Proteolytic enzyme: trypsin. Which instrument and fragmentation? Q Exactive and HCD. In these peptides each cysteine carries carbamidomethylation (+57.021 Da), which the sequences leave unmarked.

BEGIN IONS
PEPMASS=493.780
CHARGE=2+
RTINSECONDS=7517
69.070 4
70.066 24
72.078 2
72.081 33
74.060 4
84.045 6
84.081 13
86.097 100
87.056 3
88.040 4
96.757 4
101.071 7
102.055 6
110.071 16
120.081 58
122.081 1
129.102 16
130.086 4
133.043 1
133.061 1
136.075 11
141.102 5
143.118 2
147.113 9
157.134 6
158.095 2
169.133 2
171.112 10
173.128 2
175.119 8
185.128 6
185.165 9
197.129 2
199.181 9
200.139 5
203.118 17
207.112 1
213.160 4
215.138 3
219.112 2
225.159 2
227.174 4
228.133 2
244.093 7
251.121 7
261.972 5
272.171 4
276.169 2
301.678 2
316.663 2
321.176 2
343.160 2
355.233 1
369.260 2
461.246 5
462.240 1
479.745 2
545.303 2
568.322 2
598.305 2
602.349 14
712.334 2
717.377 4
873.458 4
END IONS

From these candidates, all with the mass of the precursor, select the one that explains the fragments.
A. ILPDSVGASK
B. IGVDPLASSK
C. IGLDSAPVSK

B
Matched b and y ions by option: 3 for A, 7 for B and 3 for C.

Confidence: 99%
Ions assigned: 147.11 [y1], 321.18 [y3], 602.35 [y6], 301.68 [y6^2], 717.38 [y7], 873.46 [y9], 171.11 [b2], 129.10 [y1-18], 130.09 [y1-17], 143.12 [a2], 157.13 [internal LA-28], 185.13 [internal LA], 70.07 [P immonium], 72.08 [V immonium], 84.08 [K-17 immonium], 86.10 [L/I immonium], 88.04 [D immonium]